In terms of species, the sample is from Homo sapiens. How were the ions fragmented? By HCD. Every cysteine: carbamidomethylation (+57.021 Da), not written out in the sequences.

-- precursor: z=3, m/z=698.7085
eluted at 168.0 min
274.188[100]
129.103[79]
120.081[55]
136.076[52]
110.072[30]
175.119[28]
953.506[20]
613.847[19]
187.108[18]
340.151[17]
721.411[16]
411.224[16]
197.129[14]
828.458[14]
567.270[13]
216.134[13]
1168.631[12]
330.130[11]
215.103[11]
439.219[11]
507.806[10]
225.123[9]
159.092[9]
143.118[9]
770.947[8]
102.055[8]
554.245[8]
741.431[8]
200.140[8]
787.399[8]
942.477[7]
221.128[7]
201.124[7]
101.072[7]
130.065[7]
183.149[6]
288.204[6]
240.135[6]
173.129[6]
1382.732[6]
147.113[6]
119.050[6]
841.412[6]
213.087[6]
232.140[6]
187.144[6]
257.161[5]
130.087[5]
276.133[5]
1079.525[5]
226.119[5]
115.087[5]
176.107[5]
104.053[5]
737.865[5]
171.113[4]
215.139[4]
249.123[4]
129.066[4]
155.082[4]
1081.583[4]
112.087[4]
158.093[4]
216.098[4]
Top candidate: (pyro)-QIDVDVSKPDLTAALRDVR, 99%
PTMs: cyclisation to pyroglutamate on the N-terminus
Calculated mass: 2093.1117 Da
Precursor mass error: -3.8 ppm
Backbone bonds with an ion: 9 of 18
Neutral mass: 2093.104 Da
Order taken from the database: Q1-I2, S7-K8, P9-D10, L11-D17
Peak labels: Q immonium 101.072, R-17 immonium 112.087, y1-17 158.093, y1 175.119, a2 197.129, b2 225.123, y2-17 257.161, y2 274.188, int. DVD 330.130, b3 340.151, a4 411.224, b4 439.219, y9^2+ 507.806, b5 554.245, y11^2+ 613.847, y13^2+ 721.411, y14^2+ 770.947, y15^2+ 828.458